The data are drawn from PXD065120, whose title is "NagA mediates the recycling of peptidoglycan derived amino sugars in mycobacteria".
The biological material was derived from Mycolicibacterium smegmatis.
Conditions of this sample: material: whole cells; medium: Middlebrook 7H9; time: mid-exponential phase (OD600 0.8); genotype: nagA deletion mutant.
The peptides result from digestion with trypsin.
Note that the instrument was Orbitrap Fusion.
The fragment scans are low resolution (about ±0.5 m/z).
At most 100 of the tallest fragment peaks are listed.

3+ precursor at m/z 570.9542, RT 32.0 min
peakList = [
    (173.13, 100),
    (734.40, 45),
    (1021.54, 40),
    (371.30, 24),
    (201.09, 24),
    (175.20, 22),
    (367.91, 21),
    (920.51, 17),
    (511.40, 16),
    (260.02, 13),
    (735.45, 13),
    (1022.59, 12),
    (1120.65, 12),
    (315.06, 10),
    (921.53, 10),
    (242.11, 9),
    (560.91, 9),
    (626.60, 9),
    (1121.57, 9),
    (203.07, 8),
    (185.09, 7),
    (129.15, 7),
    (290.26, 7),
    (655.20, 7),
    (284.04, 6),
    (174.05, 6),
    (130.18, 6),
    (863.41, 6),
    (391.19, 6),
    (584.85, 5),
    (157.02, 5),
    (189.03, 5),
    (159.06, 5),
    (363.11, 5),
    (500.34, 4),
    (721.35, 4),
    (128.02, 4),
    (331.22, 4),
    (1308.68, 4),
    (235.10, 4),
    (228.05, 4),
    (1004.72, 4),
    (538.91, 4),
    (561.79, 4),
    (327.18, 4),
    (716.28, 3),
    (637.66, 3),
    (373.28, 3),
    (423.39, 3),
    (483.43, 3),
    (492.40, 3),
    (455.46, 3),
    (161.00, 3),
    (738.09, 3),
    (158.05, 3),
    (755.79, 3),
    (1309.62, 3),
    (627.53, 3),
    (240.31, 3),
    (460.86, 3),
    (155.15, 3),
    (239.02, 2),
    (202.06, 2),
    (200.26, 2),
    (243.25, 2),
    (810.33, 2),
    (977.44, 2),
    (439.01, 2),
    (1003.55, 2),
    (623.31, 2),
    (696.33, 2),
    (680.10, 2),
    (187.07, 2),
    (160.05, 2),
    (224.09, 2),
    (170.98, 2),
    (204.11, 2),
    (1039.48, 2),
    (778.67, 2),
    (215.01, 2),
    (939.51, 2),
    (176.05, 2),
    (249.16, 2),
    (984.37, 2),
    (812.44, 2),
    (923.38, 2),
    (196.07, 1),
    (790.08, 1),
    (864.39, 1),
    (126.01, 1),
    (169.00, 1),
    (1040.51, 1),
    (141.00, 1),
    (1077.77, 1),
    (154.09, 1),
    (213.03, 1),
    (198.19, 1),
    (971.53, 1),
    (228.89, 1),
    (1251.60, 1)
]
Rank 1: TVTTGMVTGEPHEPVR
Estimated probability: 99%
Other contenders: n/a
Modifications: none
Molecular formula: C72H119N21O25S
Theoretical neutral mass: 1709.8407 Da
Mass error: +0.1 ppm
Matched intensity: 61%
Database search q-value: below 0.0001
Protein: Putative ligase MSMEG_5435/MSMEI_5285 (MSMEG_5435, A0R3D6)
Order taken from the database: T1-V2, P11-H12, P14-V15
Marked peaks: 173.13 -> a2 | 734.40 -> y6 | 1021.54 -> y9 | 371.30 -> y3 | 201.09 -> b2 | 175.20 -> y1 | 367.91 -> y6++ | 920.51 -> y8 | 511.40 -> y9++ | 735.45 -> y6 isotope | 1022.59 -> y9 isotope | 1120.65 -> y10 | 921.53 -> y8 isotope | 560.91 -> y10++ | 626.60 -> y11++ | 1121.57 -> y10 isotope | 863.41 -> y7 | 500.34 -> y4 | 1308.68 -> y12 | 1309.62 -> y12 isotope | 460.86 -> y8++ | 977.44 -> b10 | 1003.55 -> y9-H2O | 864.39 -> y7 isotope